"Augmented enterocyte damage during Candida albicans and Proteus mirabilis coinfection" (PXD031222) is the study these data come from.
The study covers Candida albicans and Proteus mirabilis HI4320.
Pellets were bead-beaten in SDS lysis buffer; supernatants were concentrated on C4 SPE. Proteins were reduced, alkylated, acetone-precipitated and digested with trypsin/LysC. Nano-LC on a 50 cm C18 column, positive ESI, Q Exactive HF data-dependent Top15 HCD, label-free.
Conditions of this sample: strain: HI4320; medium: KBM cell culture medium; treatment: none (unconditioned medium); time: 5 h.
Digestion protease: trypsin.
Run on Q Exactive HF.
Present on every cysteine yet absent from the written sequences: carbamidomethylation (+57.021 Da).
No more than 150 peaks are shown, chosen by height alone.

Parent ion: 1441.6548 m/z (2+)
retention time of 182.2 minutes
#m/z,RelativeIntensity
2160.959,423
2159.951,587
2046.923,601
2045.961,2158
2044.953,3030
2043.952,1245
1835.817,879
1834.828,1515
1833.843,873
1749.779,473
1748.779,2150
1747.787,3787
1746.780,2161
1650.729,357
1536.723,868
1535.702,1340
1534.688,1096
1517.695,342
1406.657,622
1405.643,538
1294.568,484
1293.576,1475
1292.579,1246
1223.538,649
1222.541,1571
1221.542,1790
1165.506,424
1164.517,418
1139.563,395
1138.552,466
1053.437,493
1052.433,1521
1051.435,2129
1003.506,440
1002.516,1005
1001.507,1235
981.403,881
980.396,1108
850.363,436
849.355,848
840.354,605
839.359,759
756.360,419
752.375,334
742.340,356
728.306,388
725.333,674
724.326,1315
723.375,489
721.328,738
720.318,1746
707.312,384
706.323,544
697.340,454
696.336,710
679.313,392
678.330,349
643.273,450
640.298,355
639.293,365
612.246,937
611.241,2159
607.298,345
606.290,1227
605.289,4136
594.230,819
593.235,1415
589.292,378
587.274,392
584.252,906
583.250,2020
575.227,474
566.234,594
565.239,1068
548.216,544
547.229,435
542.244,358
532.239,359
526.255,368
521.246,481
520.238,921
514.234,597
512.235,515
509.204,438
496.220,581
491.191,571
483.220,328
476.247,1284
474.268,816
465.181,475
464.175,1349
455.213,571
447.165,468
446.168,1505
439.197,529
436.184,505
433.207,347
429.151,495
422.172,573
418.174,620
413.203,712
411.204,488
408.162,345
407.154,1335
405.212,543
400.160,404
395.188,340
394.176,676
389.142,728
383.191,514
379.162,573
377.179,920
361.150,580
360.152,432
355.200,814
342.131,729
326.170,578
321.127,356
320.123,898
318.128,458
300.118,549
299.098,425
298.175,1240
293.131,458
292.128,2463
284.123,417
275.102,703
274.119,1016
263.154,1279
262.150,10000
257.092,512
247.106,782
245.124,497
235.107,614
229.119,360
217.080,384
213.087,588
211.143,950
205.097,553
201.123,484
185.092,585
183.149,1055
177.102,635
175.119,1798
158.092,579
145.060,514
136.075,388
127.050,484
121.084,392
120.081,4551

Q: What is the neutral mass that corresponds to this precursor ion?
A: 2881.295 Da, from (m/z − 1.00728) × 2.

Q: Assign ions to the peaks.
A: 175.119 [y1], 262.150 [y2], 377.179 [y3], 476.247 [y4], 605.289 [y5], 720.318 [y6], 849.355 [y7], 980.396 [y8], 1051.435 [y9], 1164.517 [y10], 1221.542 [y11], 1292.579 [y12], 1405.643 [y13], 1534.688 [y14], 1746.780 [y16], 2043.952 [y19], 320.123 [b3], 407.154 [b4], 464.175 [b5], 611.241 [b6], 724.326 [b7], 839.359 [b8], 158.092 [y1-NH3], 245.124 [y2-NH3], 360.152 [y3-NH3], 587.274 [y5-H2O], 1517.695 [y14-NH3], 389.142 [b4-H2O], 446.168 [b5-H2O], 593.235 [b6-H2O], 706.323 [b7-H2O], 707.312 [b7-NH3], 145.060 [a2], 292.128 [a3], 379.162 [a4], 436.184 [a5], 583.250 [a6], 696.336 [a7], 177.102 [internal GF-CO], 183.149 [internal PL-CO], 185.092 [internal SP], 201.123 [internal LS], 205.097 [internal GF], 211.143 [internal PL], 213.087 [internal DP], 229.119 [internal ID], 235.107 [internal FS], 298.175 [internal PLS], 300.118 [internal SPD], 326.170 [internal IDP], 342.131 [internal PDE], 405.212 [internal SGFI], 413.203 [internal DPLS], 433.207 [internal GFID], 439.197 [internal FSGF], 455.213 [internal PDEL], 639.293 [internal PLSPDE], 120.081 [imm. F], 121.084 [imm. F M+1], 263.154 [y2 M+1], 293.131 [a3 M+1], 321.127 [b3 M+1], 465.181 [b5 M+1], 584.252 [a6 M+1], 606.290 [y5 M+1], 607.298 [y5 M+2], 612.246 [b6 M+1], 697.340 [a7 M+1], 721.328 [y6 M+1], 725.333 [b7 M+1], 850.363 [y7 M+1], 981.403 [y8 M+1], 1052.433 [y9 M+1], 1053.437 [y9 M+2], 1222.541 [y11 M+1], 1223.538 [y11 M+2], 1293.576 [y12 M+1], 1406.657 [y13 M+1], 1535.702 [y14 M+1], 1747.787 [y16 M+1], 1748.779 [y16 M+2], 1749.779 [y16 M+3]

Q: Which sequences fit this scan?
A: {"N[+0.9840]GFSGFIDPLSPDELAGLAMEDEVDSR": "98%"}

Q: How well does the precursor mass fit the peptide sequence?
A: The error is -0.5 ppm relative to the theoretical m/z of 1441.6555.